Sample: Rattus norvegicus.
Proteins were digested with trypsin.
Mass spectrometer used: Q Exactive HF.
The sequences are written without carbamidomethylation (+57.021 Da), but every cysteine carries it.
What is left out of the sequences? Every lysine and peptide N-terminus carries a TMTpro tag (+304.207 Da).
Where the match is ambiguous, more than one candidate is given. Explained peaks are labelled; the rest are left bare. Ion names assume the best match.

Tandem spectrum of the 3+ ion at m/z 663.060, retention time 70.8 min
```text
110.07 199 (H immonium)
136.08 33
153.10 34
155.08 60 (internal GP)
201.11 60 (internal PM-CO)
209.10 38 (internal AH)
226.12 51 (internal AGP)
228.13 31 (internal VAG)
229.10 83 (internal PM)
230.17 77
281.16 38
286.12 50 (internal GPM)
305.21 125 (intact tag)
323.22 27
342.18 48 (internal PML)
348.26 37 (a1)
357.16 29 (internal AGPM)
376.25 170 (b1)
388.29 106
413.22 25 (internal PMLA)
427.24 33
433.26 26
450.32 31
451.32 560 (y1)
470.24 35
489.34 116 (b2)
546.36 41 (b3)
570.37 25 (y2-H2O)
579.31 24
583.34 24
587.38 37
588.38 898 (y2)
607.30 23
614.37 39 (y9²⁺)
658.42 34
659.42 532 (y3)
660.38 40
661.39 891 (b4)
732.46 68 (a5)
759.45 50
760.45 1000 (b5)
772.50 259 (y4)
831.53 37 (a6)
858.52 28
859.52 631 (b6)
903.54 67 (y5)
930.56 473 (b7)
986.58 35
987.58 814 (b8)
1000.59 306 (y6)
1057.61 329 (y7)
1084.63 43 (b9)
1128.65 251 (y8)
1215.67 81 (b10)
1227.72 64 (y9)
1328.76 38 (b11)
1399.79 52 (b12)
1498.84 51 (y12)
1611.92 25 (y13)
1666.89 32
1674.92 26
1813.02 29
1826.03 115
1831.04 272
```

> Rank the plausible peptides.
1. AIGDVVAGPMLAHK | 99%

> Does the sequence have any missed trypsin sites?
No missed sites.

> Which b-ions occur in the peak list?
b1, b2, b3, b4, b5, b6, b7, b8, b9, b10, b11 and b12.

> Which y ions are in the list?
y1, y2, y3, y4, y5, y6, y7, y8, y9, y12 and y13.

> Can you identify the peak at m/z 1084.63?
At m/z 1084.63: b9, corresponding to the first 9 residues (AIGDVVAGP), charge 1+.